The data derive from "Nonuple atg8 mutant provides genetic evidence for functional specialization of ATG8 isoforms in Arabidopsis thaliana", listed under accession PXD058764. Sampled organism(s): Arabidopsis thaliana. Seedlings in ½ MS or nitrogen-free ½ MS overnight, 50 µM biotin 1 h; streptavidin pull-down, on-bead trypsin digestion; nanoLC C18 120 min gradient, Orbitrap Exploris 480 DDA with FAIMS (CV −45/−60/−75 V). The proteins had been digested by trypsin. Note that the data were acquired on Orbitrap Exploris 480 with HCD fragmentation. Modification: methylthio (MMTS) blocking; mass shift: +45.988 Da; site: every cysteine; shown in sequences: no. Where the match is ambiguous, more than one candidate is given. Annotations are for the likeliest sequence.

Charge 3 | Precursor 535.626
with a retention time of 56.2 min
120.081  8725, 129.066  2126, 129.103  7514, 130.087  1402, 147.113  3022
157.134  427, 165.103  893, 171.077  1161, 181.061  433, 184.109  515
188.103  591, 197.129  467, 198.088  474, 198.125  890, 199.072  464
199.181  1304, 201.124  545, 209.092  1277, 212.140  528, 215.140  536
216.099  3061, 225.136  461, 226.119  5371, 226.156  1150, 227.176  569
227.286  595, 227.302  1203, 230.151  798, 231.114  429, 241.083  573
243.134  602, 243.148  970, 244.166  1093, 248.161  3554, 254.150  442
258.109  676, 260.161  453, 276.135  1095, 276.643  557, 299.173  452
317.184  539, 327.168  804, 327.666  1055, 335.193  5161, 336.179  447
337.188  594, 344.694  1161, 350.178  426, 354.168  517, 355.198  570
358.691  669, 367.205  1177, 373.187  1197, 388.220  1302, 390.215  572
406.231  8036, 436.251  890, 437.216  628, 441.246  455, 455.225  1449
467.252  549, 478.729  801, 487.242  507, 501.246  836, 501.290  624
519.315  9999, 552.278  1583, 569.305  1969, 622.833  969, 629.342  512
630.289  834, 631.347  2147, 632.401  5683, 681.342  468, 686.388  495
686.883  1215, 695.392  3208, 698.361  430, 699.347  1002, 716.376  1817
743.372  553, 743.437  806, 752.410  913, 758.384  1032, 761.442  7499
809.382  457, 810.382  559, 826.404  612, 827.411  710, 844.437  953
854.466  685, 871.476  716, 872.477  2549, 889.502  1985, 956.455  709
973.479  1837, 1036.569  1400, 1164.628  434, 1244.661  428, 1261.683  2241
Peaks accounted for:
y1+	147.113
y2+	248.161
y3+	335.193
y4+	406.231
y5+	519.315
y5++	260.161
y6+	632.401
y7+	761.442
y8+	889.502
y9+	1036.569
y10+	1164.628
y11+	1261.683
y11++	631.347
y12++	695.392
y13++	752.410
b2+	216.099
b4+	441.246
b5+	569.305
b6+	716.376
b6++	358.691
b7+	844.437
b8+	973.479
b8++	487.242
y1-H2O+	129.103
y1-NH3+	130.087
y2-H2O+	230.151
y3-H2O+	317.184
y4-H2O+	388.220
y7-H2O+	743.437
y8-NH3+	872.477
y8-H2O++	436.251
y11-NH3+	1244.661
y11-NH3++	622.833
y12-H2O++	686.388
y12-NH3++	686.883
b2-H2O+	198.088
b2-NH3+	199.072
b3-NH3+	327.168
b5-NH3+	552.278
b5-NH3++	276.643
b6-H2O+	698.361
b6-NH3+	699.347
b6-NH3++	350.178
b7-NH3+	827.411
b8-NH3+	956.455
b8-NH3++	478.729
a2+	188.103
int(PQ-CO)	198.125
int(II-CO)	199.181
int(EI-CO)	215.140
int(PQ)	226.119
int(KP)	226.156
int(II)	227.176
int(EI)	243.134
int(NK)	243.148
int(QE)	258.109
int(QF)	276.135
int(PQF)	373.187
int(PQFQ)	501.246
int(PQFQE)	630.289
int(PQFQEI)	743.372
immonium F	120.081
Candidate peptides:
#1 TNKPQFQEIIASTK - firm
Mods: none | Theoretical neutral mass: 1603.8570 Da | Matched intensity: 81% | Bond coverage: 13 of 13 | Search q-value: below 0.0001 | From protein: ATP synthase subunit alpha, chloroplastic (atpA, P56757) | Residues whose order the peaks leave open: none